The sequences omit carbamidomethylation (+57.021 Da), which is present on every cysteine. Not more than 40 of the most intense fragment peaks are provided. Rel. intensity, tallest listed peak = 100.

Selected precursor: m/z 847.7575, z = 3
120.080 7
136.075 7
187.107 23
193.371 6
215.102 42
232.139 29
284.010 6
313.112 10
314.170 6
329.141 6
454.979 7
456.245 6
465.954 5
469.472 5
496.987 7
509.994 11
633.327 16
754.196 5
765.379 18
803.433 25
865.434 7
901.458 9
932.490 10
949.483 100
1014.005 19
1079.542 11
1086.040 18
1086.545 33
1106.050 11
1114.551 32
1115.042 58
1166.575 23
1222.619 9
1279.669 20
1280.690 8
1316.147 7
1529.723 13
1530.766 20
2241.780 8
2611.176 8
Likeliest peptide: VDVGGSEPASLSYLSFEGATKRN(+0.98)R
Confidence: strong
Molecular formula: C109H173N31O39
Precursor mass error: -0.0 ppm
Explained intensity: 63%
Source protein: Exosome complex component RRP40 (EXOSC3, Q9NQT5)
Protein's organism: Homo sapiens
Observed mass: 2540.251 Da
Identified fragments: 803.433 (y7), 932.490 (y8), 1079.542 (y9), 1166.575 (y10), 1279.669 (y11), 765.379 (y13 2+), 865.434 (y15 2+), 949.483 (y17 2+), 1014.005 (y18 2+), 1086.040 (y20 2+), 1114.551 (y21 2+), 215.102 (b2), 314.170 (b3), 1106.050 (y21-NH3 2+), 187.107 (a2), 329.141 (int. DVGG), 456.245 (int. PASLS), 120.080 (Imm-F), 136.075 (Imm-Y), 1086.545 (y20 2+ isotope)

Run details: The sample analysed here came from Homo sapiens. The protease used was trypsin. Fragmentation: HCD.